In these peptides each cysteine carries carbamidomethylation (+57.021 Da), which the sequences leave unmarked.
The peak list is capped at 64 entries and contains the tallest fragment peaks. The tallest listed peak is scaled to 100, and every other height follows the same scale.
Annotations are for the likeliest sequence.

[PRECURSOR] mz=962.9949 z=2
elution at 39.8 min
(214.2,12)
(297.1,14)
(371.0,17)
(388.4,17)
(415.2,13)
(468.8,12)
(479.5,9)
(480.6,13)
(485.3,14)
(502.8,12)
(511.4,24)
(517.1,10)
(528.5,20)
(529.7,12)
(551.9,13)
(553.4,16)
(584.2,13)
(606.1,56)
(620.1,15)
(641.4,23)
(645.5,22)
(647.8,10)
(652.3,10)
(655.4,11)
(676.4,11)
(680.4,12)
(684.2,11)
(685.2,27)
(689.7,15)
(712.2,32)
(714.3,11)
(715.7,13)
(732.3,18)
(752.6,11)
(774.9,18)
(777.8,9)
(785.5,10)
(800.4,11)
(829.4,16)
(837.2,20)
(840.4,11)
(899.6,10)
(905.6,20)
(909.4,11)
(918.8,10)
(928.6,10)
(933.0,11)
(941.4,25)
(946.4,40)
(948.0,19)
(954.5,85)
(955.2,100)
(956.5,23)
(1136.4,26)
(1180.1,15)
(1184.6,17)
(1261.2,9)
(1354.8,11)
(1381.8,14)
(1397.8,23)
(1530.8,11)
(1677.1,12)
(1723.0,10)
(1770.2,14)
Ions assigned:
ion	m/z
y5	528.5
y6 +I	641.4
y9 +GAA	840.4
y10 +T	941.4
y12++ +RL	606.1
b14	1397.8
y2-H2O	214.2
b5-H2O	485.3
a9	956.5
y7 or y14++	712.2
Matches:
  NTGTEPDRLTGAAIPQAGR, 90%
Mods: none | Elemental formula: C79H133N27O29 | Calculated mass: 1923.9763 Da | Mass error: -0.5 ppm | Matched intensity: 20% | Residues whose order the peaks leave open: N1-D7, R8-L9, G11-A13, P15-R19

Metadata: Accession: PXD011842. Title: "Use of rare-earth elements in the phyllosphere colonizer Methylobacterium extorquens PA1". The sample originates from Methylorubrum extorquens PA1. Conditions of this sample: strain: PA1; material: bacterial cells; setting: in planta (Arabidopsis thaliana phyllosphere). The protease here was trypsin. Spectra from Orbitrap Fusion, fragmentation method HCD. Low-resolution MS/MS; allow 0.5 m/z on fragment masses.